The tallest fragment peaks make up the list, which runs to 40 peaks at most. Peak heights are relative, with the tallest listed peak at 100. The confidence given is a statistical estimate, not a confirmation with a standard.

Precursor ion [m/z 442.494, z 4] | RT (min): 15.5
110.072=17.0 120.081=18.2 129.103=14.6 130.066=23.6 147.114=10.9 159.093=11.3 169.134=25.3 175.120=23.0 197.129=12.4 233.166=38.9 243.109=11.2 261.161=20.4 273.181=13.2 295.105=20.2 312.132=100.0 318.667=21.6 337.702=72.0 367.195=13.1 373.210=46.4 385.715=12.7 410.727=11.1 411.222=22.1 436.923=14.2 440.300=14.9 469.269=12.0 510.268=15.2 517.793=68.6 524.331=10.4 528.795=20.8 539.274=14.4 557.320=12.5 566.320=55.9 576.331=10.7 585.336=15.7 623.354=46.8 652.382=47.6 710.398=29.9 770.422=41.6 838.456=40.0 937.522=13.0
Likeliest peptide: KHWSPPPVQGEHLVR
How sure: high, 99%
Mods: none
Theoretical neutral mass: 1765.9376 Da
Bonds covered: 8 of 14
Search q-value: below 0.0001
Source protein: TonB family protein (DVU_3102, Q726K5)
Fragment matches: 517.793 y9 2+ | 566.320 y10 2+ | 838.456 y7 | 710.398 y6 | 175.120 y1 | 411.222 y7-NH3 2+ | 318.667 b5 2+ | 110.072 imm H | 539.274 b4 | 367.195 b6 2+ | 937.522 y8 | 557.320 y10-H2O 2+ | 469.269 y8 2+ | 159.093 imm W | 410.727 y7-H2O 2+ | 524.331 y4

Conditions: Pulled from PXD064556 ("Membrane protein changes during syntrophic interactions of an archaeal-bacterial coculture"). Species in the dataset: Nitratidesulfovibrio vulgaris str. Hildenborough and Methanococcus maripaludis S2. Experimental condition: material: whole cells; medium: CCMA medium, anaerobic, 37 °C; time: stationary phase. Enzymatic digestion was performed using trypsin. The peptide ions were fragmented by HCD; the mass spectrometer was Orbitrap Exploris 480.